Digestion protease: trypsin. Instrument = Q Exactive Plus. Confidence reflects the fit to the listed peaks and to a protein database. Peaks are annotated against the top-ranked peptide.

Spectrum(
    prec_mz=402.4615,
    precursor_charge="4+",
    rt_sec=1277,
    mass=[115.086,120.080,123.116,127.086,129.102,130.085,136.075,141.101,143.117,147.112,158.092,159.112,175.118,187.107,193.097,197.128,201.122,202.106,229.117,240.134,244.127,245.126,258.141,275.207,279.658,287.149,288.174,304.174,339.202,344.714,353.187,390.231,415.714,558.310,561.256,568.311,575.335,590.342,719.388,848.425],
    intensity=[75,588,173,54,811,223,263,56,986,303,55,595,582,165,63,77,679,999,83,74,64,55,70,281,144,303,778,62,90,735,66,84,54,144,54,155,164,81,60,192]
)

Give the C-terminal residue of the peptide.
Lysine (K).

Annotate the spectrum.
120.080 -> immonium F; 129.102 -> y1-H2O; 130.085 -> y1-NH3; 147.112 -> y1; 201.122 -> b3++; 287.149 -> b2-NH3; 304.174 -> b2; 353.187 -> y6++; 561.256 -> b4; 568.311 -> y5

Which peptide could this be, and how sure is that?
FRPC[+57.0215]IDLHHGQVK 99%

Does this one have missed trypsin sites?
No.

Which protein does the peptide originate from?
1-(5-phosphoribosyl)-5-[(5-phosphoribosylamino)methylideneamino]imidazole-4-carboxamideisomerase (PHATRDRAFT_50453, B7GE60), residues 3 to 15.